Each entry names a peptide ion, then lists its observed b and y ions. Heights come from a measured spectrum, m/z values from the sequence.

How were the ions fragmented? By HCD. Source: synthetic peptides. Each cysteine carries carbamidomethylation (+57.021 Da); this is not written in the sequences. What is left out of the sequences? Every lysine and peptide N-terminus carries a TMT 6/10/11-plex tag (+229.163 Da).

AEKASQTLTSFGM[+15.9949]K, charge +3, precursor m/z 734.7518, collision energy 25
376.276 20 y1
523.311 10 y2
537.321 30 b6²⁺
580.333 30 y3
587.845 40 b7²⁺
644.387 100 b8²⁺
694.911 80 b9²⁺
727.401 20 y4
738.427 50 b10²⁺
811.961 40 b11²⁺
814.433 30 y5
840.472 20 b12²⁺
913.990 10 b13²⁺
915.481 40 y6
1129.612 10 y8

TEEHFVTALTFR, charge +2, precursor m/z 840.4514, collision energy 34
175.119 68 y1
322.187 14 y2
331.218 41 b1
423.235 19 y3
460.260 51 b2
486.753 48 b6²⁺
536.319 13 y4
537.277 33 b7²⁺
572.795 40 b8²⁺
589.303 100 b3
607.356 13 y5
629.337 26 b9²⁺
679.861 11 b10²⁺
708.404 43 y6
726.362 68 b4
807.472 52 y7
873.430 55 b5
954.541 66 y8
972.499 36 b6
1073.547 11 b7
1091.600 76 y9
1144.584 12 b8
1220.642 35 y10
1257.668 19 b9
1349.685 40 y11
1505.784 14 b11

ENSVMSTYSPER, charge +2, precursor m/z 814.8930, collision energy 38
175.119 100 y1
304.162 2 y2
359.213 49 b1
401.214 27 y3
473.256 23 b2
488.246 12 y4
560.288 33 b3
651.310 8 y5
659.356 41 b4
752.357 5 y6
790.397 22 b5
839.389 11 y7
877.429 16 b6
970.430 11 y8
978.476 13 b7
1069.498 6 y9
1141.540 5 b8
1156.530 6 y10
1228.572 6 b9
1270.573 10 y11
1454.667 4 b11

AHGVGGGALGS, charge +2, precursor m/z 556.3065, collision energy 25
163.071 2 y2
276.155 4 y3
383.214 17 b7²⁺
418.732 100 b8²⁺
438.266 3 b2
475.274 52 b9²⁺
495.288 1 b3
503.785 35 b10²⁺
518.257 2 y7
594.356 5 b4
651.378 2 b5
708.399 1 b6
765.421 2 b7
836.458 11 b8
949.542 2 b9

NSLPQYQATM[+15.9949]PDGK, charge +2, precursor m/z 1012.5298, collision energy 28
344.213 10 b1
376.276 10 y1
431.245 25 b2
433.297 80 y2
544.329 100 b3
645.377 40 y4
740.869 10 y11²⁺
769.441 10 b5
893.460 5 y6
932.504 10 b6
964.497 5 y7
1060.562 10 b7
1092.556 10 y8
1131.600 5 b8
1379.683 5 b10
1480.730 10 y11

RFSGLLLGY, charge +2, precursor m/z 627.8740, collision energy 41
182.081 43 y1
239.103 30 y2
339.200 31 b4²⁺
352.187 2 y3
386.271 10 b1
395.742 56 b5²⁺
452.284 50 b6²⁺
508.826 8 b7²⁺
533.340 2 b2
537.337 6 b8²⁺
620.372 3 b3
635.376 3 y6
677.393 34 b4
790.477 100 b5
903.561 52 b6
1016.645 5 b7
1073.667 4 b8

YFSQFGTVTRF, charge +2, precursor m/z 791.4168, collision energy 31
166.086 6 y1
322.187 7 y2
393.234 66 b1
423.235 9 y3
521.769 5 y9²⁺
540.302 32 b2
627.334 22 b3
680.373 22 y6
708.877 64 b10²⁺
755.393 66 b4
827.441 27 y7
902.461 28 b5
955.500 21 y8
959.482 28 b6
1042.532 95 y9
1060.530 50 b7
1159.599 29 b8
1189.600 100 y10
1260.646 12 b9

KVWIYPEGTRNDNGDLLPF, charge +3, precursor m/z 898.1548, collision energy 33
166.086 3 y1
263.139 100 y2
294.218 2 b1²⁺
343.752 4 b2²⁺
376.223 5 y3
436.792 13 b3²⁺
493.334 16 b4²⁺
574.865 16 b5²⁺
587.428 7 b1
686.497 3 b2
687.913 2 b7²⁺
844.998 2 b10²⁺
872.576 4 b3
902.020 1 b11²⁺
959.533 11 b12²⁺
985.660 5 b4
1016.554 1 b13²⁺
1102.579 63 b15²⁺
1148.723 5 b5
1159.121 30 b16²⁺
1215.663 24 b17²⁺
1374.819 1 b7
1544.734 1 y14